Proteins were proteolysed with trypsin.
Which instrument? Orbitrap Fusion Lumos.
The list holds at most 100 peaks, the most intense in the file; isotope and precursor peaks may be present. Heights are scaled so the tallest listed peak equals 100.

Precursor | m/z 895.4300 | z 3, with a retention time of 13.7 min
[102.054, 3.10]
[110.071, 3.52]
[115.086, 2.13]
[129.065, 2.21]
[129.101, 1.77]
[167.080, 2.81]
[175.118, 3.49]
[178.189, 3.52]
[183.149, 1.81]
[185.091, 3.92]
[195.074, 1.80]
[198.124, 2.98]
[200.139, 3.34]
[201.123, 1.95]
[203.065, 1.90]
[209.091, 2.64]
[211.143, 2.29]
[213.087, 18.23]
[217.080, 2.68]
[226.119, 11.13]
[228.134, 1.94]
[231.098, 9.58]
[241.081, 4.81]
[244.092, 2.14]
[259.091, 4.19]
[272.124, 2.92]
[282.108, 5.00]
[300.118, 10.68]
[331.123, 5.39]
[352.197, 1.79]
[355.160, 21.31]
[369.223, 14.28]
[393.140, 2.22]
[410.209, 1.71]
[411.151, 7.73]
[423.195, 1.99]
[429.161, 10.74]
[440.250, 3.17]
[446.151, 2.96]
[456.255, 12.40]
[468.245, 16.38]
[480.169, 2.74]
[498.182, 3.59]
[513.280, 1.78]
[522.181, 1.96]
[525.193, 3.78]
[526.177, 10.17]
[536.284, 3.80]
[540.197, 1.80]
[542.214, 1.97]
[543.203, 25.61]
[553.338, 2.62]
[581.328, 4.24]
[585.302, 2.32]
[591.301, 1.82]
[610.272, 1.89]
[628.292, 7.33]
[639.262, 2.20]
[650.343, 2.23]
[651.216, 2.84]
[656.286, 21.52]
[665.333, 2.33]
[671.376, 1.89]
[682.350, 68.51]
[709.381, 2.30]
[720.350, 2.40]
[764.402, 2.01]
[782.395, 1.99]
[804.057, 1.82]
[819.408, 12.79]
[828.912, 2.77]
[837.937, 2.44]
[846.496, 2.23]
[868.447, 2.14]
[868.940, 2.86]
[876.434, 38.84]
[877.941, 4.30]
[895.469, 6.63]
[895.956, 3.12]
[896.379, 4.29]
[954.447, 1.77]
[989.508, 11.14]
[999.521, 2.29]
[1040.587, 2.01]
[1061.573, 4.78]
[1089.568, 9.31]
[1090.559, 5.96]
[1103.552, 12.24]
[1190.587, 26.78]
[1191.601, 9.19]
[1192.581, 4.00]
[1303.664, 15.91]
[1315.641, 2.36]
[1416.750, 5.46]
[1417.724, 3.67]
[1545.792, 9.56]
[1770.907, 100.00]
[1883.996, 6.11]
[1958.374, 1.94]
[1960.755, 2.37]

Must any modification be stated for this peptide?
Negative.

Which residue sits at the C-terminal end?
Arginine, R.

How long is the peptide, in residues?
It has 24 residues.

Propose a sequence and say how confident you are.
EEPDSENIPQELLSNLGHPESPPR
Confidence: 99%

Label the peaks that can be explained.
102.054 a1, 110.071 immonium H, 167.080 int(SP-H2O), 175.118 y1, 183.149 int(IP-CO), 185.091 int(SP), 198.124 int(PQ-CO), 200.139 int(NI-CO), 201.123 int(LS), 203.065 int(DS), 211.143 int(IP), 213.087 int(PD), 217.080 int(SE), 226.119 int(PQ), 228.134 int(NI), 231.098 a2, 241.081 b2-H2O, 244.092 int(EN), 259.091 b2, 282.108 int(PDS-H2O), 300.118 int(PDS), 331.123 int(SEN), 352.197 y3-NH3, 355.160 int(PQE), 369.223 y3, 410.209 y7²⁺, 429.161 int(EPDS), 446.151 int(DSEN), 456.255 y4, 468.245 int(IPQE), 540.197 b5-H2O, 543.203 int(PDSEN), 581.328 int(PQELL), 585.302 y5, 656.286 int(PDSENI), 665.333 y6-NH3, 682.350 y6, 764.402 y14-H2O²⁺, 819.408 y7, 828.912 y15-NH3²⁺, 876.434 y8, 989.508 y9, 999.521 y18²⁺, 1103.552 y10, 1190.587 y11, 1303.664 y12, 1416.750 y13, 1545.792 y14, 1770.907 y16, 1883.996 y17

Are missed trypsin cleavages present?
No missed cleavages.

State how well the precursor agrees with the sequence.
The computed m/z is 895.4315; the error is therefore -1.6 ppm.

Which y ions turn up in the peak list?
y1, y3, y4, y5, y6, y7, y8, y9, y10, y11, y12, y13, y14, y16, y17 and y18.

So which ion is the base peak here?
The annotation at m/z 1770.907 is y16, which stands for the last 16 residues (PQELLSNLGHPESPPR), charge 1+.